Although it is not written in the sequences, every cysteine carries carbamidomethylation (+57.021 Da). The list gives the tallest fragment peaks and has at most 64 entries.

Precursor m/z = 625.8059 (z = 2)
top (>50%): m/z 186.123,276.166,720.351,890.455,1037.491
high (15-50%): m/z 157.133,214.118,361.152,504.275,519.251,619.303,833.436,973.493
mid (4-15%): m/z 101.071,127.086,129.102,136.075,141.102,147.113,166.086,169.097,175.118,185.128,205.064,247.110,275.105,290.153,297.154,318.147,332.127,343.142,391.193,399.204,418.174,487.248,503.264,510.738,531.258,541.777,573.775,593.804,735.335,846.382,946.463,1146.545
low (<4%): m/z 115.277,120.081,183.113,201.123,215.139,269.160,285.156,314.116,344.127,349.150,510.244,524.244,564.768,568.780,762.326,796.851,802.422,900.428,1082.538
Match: NVM[+15.9949]GITDIDTR
Est. probability: 99%
Modifications: oxidation on M3 | Elemental formula: C50H87N15O20S | Calculated monoisotopic mass: 1249.5973 Da | Precursor error: -0.0 ppm | Bond coverage: 10 of 10 | Protein: Carbamoyl phosphate synthase small chain, chloroplastic (AXG93_3846s1130, A0A176VJ68) | Position in protein: 180-190 | Order taken from the database: none
Peak annotations:
y1 +R 175.118
y2 +T 276.166
y3 +D 391.193
y4 +I 504.275
y5 +D 619.303
y6 +T 720.351
y7 +I 833.436
y8 +G 890.455
y9 +M[+15.9949] 1037.491
y9(2+) 519.251
y10(2+) +V 568.780
b2 +NV 214.118
b3 +M[+15.9949] 361.152
b4 +G 418.174
b5 +I 531.258
y4-NH3 487.248
y9-CH4SO 973.493
y9-H2O(2+) 510.244
y9-NH3(2+) 510.738
b3-CH4SO 297.154
b3-H2O 343.142
b3-NH3 344.127
a2 186.123
a5 503.264
p-CH4SO(2+) 593.804
int. M[+15.9949]G 205.064
int. IT 215.139
int. VM[+15.9949] 247.110
int. M[+15.9949]GI 318.147

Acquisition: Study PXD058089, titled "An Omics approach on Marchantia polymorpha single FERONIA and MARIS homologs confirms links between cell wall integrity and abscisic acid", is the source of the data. The sample was sourced from Marchantia polymorpha. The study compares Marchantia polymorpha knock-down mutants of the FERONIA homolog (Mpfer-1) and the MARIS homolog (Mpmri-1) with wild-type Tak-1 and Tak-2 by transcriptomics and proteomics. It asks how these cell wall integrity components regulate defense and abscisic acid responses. Conditions of this sample: run type: fraction series; material: thallus with rhizoids; pooled conditions: Tak-1, Tak-2, Mpfer-1, Mpmri-1; extract: strong cation exchange fractionation; fraction: SCX fraction 5. Digestion was done with trypsin. Instrument used: Q Exactive Plus. Fragmentation used: HCD.